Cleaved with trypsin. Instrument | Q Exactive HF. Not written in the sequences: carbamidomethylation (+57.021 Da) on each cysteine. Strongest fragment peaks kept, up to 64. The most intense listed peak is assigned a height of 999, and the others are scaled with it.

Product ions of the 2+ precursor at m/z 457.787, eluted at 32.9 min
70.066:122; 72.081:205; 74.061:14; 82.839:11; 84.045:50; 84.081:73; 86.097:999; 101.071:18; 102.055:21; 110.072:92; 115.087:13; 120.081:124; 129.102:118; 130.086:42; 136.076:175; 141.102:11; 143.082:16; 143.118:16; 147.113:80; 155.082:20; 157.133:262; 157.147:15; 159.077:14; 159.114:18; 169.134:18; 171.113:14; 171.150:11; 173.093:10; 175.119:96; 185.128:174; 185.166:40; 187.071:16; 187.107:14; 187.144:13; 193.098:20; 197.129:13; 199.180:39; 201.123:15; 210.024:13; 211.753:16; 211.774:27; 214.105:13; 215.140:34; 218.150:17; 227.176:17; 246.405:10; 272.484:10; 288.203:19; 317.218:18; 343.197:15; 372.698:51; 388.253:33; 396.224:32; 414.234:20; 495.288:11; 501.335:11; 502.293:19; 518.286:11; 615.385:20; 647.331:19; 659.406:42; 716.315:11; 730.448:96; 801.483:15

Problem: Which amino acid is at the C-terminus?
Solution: Lysine (K).

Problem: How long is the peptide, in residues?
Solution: Residues: 10.

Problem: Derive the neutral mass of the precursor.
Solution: It comes to 913.559 Da, via (m/z − 1.00728) × 2.

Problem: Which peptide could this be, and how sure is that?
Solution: LAAGTLAVAK
Conf.: 99%

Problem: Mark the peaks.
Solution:
y1+: 147.113
y2+: 218.150
y3+: 317.218
y4+: 388.253
y5+: 501.335
y7+: 659.406
y8+: 730.448
y9+: 801.483
b2+: 185.128
b5+: 414.234
y1-H2O+: 129.102
y1-NH3+: 130.086
y2-NH3+: 201.123
b5-H2O+: 396.224
a2+: 157.133
int. AA-CO: 115.087
int. AA: 143.082
int. AV-CO: 143.118
int. GT: 159.077
int. AV: 171.113
int. TL-CO: 187.144
int. TL-H2O: 197.129
int. TL: 215.140
int. AGTL: 343.197
Imm-V: 72.081
Imm-T: 74.061
Imm-K-NH3: 84.081
Imm-L/I: 86.097

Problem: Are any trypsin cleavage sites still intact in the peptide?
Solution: No, none.

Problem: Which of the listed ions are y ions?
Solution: y1, y2, y3, y4, y5, y7, y8 and y9.

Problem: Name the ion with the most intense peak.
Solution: The peak at m/z 86.097 belongs to Imm-L/I, i.e. the immonium ion of leucine or isoleucine.